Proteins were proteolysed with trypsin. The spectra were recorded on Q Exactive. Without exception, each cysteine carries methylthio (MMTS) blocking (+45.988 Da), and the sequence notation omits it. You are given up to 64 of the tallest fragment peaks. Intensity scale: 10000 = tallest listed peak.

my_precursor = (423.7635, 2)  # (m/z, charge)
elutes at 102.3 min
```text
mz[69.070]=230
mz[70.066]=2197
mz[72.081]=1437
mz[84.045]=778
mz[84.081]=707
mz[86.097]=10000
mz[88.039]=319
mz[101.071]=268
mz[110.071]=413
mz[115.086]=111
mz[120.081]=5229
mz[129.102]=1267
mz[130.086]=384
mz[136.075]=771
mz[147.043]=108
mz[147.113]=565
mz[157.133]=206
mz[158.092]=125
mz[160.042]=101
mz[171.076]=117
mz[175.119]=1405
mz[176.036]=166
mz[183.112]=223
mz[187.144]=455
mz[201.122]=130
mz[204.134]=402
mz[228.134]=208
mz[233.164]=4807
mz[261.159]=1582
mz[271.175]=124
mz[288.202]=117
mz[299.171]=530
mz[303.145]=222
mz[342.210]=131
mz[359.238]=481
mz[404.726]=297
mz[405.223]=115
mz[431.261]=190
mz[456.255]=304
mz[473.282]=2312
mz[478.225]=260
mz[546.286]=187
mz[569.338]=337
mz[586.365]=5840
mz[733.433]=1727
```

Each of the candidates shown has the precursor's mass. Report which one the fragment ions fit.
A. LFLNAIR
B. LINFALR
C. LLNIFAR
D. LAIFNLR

Best fit: A

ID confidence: high
Annotation: 86.10 imm. L/I; 120.08 imm. F; 158.09 y1-NH3; 175.12 y1; 228.13 int(LN); 233.16 a2; 261.16 b2; 271.18 y2-NH3; 288.20 y2; 299.17 int(LNA); 342.21 y3-NH3; 359.24 y3; 456.26 y4-NH3; 473.28 y4; 569.34 y5-NH3; 586.37 y5; 733.43 y6